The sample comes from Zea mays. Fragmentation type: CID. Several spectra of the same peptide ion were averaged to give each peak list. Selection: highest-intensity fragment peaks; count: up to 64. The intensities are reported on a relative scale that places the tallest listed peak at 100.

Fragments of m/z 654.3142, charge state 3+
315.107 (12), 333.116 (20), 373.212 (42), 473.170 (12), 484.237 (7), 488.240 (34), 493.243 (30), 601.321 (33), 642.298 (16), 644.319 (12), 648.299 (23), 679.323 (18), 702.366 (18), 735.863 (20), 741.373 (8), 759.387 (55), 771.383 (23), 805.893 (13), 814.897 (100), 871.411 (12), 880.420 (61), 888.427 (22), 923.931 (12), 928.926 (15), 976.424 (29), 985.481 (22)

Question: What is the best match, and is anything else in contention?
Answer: NSMSAIKDEPEGTIDPTR, 99%

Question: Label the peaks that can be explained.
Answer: 373.212: y3 +PTR; 488.240: y4 +D; 601.321: y5 +I; 702.366: y6 +T; 759.387: y7 +G; 888.427: y8 +E; 985.481: y9 +P; 493.243: y9^2; 679.323: y12^2 +KDE; 735.863: y13^2 +I; 771.383: y14^2 +A; 814.897: y15^2 +S; 880.420: y16^2 +M; 923.931: y17^2 +S; 333.116: b3 +NSM; 976.424: b9; 741.373: y7-18; 484.237: y9-18^2; 805.893: y15-18^2; 315.107: b3-18; 473.170: b5-18; 648.299: precursor-18^3

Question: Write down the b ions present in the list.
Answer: b3 and b9.

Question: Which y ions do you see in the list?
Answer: y3, y4, y5, y6, y7, y8, y9, y12, y13, y14, y15, y16 and y17.

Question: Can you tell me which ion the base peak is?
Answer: Peak at m/z 814.897, assigned y15^2: the last 15 residues (SAIKDEPEGTIDPTR), charge 2+.

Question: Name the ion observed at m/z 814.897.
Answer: m/z 814.897, ion y15^2, the last 15 residues (SAIKDEPEGTIDPTR), charge 2+.